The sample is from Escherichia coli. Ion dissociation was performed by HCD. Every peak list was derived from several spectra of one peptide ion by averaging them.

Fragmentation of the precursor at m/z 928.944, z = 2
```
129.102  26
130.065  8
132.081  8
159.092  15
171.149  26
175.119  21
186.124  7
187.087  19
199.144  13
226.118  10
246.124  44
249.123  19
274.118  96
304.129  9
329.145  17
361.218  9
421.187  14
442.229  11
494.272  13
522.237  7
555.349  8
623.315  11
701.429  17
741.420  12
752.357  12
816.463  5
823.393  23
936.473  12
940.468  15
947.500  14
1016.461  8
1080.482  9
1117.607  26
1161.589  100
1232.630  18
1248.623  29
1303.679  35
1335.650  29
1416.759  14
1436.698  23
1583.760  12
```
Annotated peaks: 175.119 -> y1, 494.272 -> y4, 623.315 -> y5, 752.357 -> y6, 823.393 -> y7, 936.473 -> y8, 1161.589 -> y10, 1248.623 -> y11, 1335.650 -> y12, 1436.698 -> y13, 1583.760 -> y14, 274.118 -> b2, 421.187 -> b3, 522.237 -> b4, 246.124 -> a2, 226.118 -> internal PQ, 249.123 -> internal FT, 442.229 -> internal QLAE, 159.092 -> W immonium
Possible identities:
  SWFTSSPQLAEETAFR - very high, 99%
PTMs: none
Calculated monoisotopic mass: 1855.8741 Da
From protein: Probable malonic semialdehyde reductase RutE (rutE, P75894)
Position in protein: 108-123